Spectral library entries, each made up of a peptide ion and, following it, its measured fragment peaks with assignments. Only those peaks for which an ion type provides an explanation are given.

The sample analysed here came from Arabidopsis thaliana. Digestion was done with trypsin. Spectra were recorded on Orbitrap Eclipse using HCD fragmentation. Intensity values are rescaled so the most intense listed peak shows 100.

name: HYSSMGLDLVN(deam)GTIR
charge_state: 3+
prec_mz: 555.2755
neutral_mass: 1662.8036
171.1121; 7 (internal GL)
175.1184; 14 (y1)
215.1039; 8 (internal VN(deam))
229.1181; 12 (internal LD)
273.1317; 10 (a2)
301.1283; 18 (b2)
446.2707; 32 (y4)
543.2867; 10 (y5-H2O)
544.2641; 12 (y5-NH3)
561.2984; 100 (y5)
606.2355; 18 (b5)
660.3677; 66 (y6)
663.2579; 38 (b6)
773.4453; 14 (y7)
888.4705; 14 (y8)
891.3640; 79 (b8)
//
Conf.: firm

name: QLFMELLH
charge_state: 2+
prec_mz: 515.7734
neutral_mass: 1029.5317
86.0960; 34 (imm(L/I))
101.0702; 8 (a1)
110.0709; 25 (imm(H))
120.0803; 74 (imm(F))
156.0762; 100 (y1)
214.1541; 27 (a2)
224.1409; 12 (b2-H2O)
225.1232; 7 (b2-NH3)
251.1212; 8 (internal FM-CO)
251.1497; 6 (y2-H2O)
269.1613; 21 (y2)
279.1160; 6 (internal FM)
372.1928; 14 (b3-NH3)
374.1744; 10 (internal MEL)
382.2422; 14 (y3)
408.1550; 11 (internal FME)
493.2706; 7 (y4-H2O)
506.7657; 21 (prec-H2O++)
511.2858; 20 (y4)
631.2918; 13 (b5-H2O)
642.3291; 21 (y5)
744.3817; 12 (b6-H2O)
789.3941; 19 (y6)
857.4595; 8 (b7-H2O)
//
Conf.: firm

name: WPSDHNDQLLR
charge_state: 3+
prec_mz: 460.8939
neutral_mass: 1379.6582
110.0709; 15 (imm(H))
159.0912; 100 (imm(W))
175.1183; 43 (y1)
288.2029; 16 (y2)
401.2871; 13 (y3)
448.2407; 30 (y7++)
529.3433; 19 (y4)
540.7651; 13 (y9-NH3++)
549.2723; 23 (y9++)
597.7960; 85 (y10++)
644.3687; 27 (y5)
758.4172; 41 (y6)
895.4653; 14 (y7)
//
Conf.: firm